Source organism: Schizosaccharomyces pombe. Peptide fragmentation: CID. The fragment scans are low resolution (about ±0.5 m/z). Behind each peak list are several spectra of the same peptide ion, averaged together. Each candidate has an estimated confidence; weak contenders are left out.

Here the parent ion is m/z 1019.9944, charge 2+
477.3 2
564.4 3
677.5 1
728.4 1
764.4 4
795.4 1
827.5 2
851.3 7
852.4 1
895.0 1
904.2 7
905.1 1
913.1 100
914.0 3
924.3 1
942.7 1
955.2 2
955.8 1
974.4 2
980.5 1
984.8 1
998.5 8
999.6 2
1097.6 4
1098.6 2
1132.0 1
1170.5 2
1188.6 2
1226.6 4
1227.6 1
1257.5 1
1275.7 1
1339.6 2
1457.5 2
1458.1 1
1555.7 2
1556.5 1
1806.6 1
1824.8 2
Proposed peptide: TLPGDSELEVFSSISNESK
Conf.: 0.99
Could also be: n/a
Modifications: none | Explained intensity: 83% | From protein: Importin subunit beta-3 (sal3, O74476) | Location: 78-96 | Taxon: Schizosaccharomyces pombe | Residues whose order the peaks leave open: T1-L2, P3-D5, S6-E7, S13-I14, N16-K19
Annotated peaks: 477.3 [y_4], 564.4 [y_5], 764.4 [y_7], 851.3 [y_8], 852.4 [y_8 M+1], 904.2 [y_17-18(2+)], 913.1 [y_17(2+)], 998.5 [y_9], 999.6 [y_9 M+1], 1097.6 [y_10], 1098.6 [y_10 M+1], 1188.6 [b_11], 1226.6 [y_11], 1227.6 [y_11 M+1], 1339.6 [y_12], 1555.7 [y_14], 1556.5 [y_14 M+1]